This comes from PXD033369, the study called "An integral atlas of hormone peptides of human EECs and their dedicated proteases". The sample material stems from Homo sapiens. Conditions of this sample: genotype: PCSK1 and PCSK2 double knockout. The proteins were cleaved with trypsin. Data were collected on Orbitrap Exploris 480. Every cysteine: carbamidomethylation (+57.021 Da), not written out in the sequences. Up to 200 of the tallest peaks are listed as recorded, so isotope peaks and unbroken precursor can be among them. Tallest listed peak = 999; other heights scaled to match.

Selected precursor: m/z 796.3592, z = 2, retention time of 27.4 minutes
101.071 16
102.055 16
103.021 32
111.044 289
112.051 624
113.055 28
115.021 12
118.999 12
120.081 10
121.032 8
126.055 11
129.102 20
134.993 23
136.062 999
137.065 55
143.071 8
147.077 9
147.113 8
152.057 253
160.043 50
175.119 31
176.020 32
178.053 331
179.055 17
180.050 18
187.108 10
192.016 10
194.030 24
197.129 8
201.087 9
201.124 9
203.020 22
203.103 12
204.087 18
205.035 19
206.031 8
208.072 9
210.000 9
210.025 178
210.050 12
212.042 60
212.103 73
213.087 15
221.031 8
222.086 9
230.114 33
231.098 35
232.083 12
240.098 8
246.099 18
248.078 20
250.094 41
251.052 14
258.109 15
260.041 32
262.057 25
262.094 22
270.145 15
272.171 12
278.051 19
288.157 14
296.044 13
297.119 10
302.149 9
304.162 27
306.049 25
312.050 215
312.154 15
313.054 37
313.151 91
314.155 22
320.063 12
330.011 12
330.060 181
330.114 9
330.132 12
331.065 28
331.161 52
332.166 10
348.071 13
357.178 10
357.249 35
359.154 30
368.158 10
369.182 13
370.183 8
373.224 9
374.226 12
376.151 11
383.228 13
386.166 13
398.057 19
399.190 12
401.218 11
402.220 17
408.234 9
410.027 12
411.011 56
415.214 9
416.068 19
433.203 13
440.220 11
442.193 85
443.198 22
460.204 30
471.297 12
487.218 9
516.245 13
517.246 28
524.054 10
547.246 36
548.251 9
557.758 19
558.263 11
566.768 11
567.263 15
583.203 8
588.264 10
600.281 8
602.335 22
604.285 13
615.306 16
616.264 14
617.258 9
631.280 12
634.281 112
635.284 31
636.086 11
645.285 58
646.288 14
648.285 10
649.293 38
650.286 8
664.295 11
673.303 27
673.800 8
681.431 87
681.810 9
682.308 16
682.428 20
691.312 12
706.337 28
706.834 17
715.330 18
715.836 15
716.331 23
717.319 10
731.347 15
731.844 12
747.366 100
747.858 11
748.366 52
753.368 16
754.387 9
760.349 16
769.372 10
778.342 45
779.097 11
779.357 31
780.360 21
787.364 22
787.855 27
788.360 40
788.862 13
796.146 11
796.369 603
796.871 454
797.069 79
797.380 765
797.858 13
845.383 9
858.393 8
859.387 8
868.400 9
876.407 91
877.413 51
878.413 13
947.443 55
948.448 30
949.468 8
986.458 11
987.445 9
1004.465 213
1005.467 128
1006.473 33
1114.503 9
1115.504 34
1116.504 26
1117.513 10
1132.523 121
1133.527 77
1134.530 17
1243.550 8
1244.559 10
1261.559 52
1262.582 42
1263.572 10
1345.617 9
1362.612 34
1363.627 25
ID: [+43.0058]-SVTEQGAELSNEER, probability 90%
Modified residues: carbamylation on the N-terminus; Formula: C62H102N20O29; Theoretical neutral mass: 1590.7122 Da; Mass error: -5.2 ppm; Explained intensity: 36%; Cleavages seen: 13 of 13; Source protein: 14-3-3 protein zeta/delta (YWHAZ, P63104); Organism: Homo sapiens; Residues whose order the peaks leave open: none
Interpreted peaks: 796.37 prec^2 | 796.87 prec^2 M+1 | 1004.47 y9 | 1005.47 y9 M+1 | 1132.52 y10 | 634.28 y5 | 747.37 y6 | 313.15 b3-H2O | 876.41 y7 | 442.19 b4-H2O | 1133.53 y10 M+1 | 212.10 b2-H2O | 645.29 b6 | 947.44 y8 | 331.16 b3 | 1261.56 y11 | 748.37 y6 M+1 | 877.41 y7 M+1 | 788.36 prec-NH3^2 M+1 | 547.25 y4 | 1362.61 y12 | 1115.50 y10-NH3 | 1006.47 y9 M+2 | 230.11 b2 | 635.28 y5 M+1 | 175.12 y1 | 359.15 TEQ internal | 460.20 b4 | 948.45 y8 M+1 | 787.86 prec-NH3^2 | 304.16 y2 | 673.30 y12-NH3^2 | 1116.50 y10-NH3 M+1 | 1363.63 y12 M+1 | 314.16 b3-H2O M+1 | 443.20 b4-H2O M+1 | 787.36 prec-H2O^2 | 557.76 y10-H2O^2 | 1134.53 y10 M+2 | 101.07 Q immonium | 102.06 E immonium | 731.35 y13^2 | 258.11 GAE internal | 646.29 b6 M+1 | 616.26 y5-H2O | 386.17 EQGA internal | 878.41 y7 M+2 | 788.86 prec-NH3^2 M+2 | 433.20 y3 | 631.28 y11^2 | 731.84 y13^2 M+1 | 986.46 y9-H2O | 558.26 y10-H2O^2 M+1 | 566.77 y10^2 | 1244.56 y11-H2O M+1 | 588.26 b5 | 332.17 b3 M+1 | 1117.51 y10-NH3 M+2 | 548.25 y4 M+1 | 1114.50 y10-H2O | 681.81 y12^2 | 617.26 y5-NH3 | 987.45 y9-NH3 | 859.39 y7-NH3 | 1243.55 y11-H2O | 858.39 y7-H2O | 240.10 GAE-H2O internal | 673.80 y12-NH3^2 M+1